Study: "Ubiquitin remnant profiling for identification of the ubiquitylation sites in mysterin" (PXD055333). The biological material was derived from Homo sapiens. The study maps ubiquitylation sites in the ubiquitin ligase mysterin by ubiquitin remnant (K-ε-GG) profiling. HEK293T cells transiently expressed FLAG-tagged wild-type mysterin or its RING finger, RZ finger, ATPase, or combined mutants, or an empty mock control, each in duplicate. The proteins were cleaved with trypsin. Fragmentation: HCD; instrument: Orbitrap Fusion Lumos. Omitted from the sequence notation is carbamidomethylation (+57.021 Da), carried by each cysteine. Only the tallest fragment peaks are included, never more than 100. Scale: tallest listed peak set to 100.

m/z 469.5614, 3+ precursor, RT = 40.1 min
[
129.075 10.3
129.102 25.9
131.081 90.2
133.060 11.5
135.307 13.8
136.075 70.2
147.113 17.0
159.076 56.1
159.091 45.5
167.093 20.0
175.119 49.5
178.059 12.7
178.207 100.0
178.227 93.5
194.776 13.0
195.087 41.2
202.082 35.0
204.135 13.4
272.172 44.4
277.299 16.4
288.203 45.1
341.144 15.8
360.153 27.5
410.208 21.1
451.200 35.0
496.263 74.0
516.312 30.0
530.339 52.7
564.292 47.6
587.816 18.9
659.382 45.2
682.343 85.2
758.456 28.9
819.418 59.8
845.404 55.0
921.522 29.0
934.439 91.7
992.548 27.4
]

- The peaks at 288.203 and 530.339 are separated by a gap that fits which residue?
  The gap amounts to 242.136; the matching residue is lysine (K) with a diglycine remnant of ubiquitin at residue mass 242.138.

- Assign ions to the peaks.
    175.12 y1
  288.20 y2
  530.34 y3
  659.38 y4
  819.42 y5
  410.21 y5++
  934.44 y6
  159.08 b2
  360.15 b4
  131.08 a2

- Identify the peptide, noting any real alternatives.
    TGSNIDCEK[GG]LR: 0.99